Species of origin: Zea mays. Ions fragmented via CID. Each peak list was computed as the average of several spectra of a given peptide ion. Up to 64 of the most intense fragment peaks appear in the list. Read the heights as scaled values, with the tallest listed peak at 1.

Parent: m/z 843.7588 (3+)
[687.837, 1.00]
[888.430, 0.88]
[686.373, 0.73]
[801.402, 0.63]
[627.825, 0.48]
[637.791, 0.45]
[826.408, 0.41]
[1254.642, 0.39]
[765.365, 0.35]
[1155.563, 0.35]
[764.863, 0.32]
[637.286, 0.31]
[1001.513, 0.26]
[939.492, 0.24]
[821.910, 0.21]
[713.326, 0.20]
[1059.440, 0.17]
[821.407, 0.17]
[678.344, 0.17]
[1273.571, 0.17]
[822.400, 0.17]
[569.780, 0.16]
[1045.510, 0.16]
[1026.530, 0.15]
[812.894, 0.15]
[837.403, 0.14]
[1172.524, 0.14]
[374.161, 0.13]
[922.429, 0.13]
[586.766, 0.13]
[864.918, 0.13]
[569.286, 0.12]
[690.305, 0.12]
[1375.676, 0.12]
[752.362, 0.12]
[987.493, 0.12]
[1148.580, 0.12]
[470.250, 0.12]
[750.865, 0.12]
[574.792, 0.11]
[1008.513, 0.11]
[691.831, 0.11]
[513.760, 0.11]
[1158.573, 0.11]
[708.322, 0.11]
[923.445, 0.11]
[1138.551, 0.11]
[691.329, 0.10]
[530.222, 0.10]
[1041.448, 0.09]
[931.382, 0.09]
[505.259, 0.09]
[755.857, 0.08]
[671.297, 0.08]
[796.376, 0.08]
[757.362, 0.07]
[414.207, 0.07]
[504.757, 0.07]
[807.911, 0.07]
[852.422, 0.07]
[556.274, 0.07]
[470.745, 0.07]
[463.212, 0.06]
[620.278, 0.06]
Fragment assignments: 686.37: y6; 801.40: y7 +D; 888.43: y8 +S; 1001.51: y9 +L; 1148.58: y10 +F; 574.79: y10++; 687.84: y12++ +PE; 752.36: y13++ +E; 852.42: y15++ +LS; 713.33: b6; 826.41: b7 +I; 939.49: b8 +L; 470.25: b8++; 1026.53: b9 +S; 513.76: b9++; 1155.56: b10 +E; 691.33: b12++ +PE; 764.86: b13++ +F; 821.41: b14++ +L; 864.92: b15++ +S; 922.43: b16++ +D; 1008.51: b9-H2O; 504.76: b9-H2O++; 569.29: b10-H2O++; 755.86: b13-H2O++; 812.89: b14-NH3++; 374.16: int(PEF); 463.21: int(FLSD); 470.75: b8++ M+1; 505.26: b9-H2O++ M+1; 569.78: b10-H2O++ M+1; 691.83: b12++ M+1; 765.37: b13++ M+1; 821.91: b14++ M+1; 822.40: b14++ M+2
Best candidate: SHLFNNILSEPEFLSDPETAIR (90%)
Formula: C113H173N29O37; Calculated mass: 2528.2547 Da; Bonds covered: 10 of 21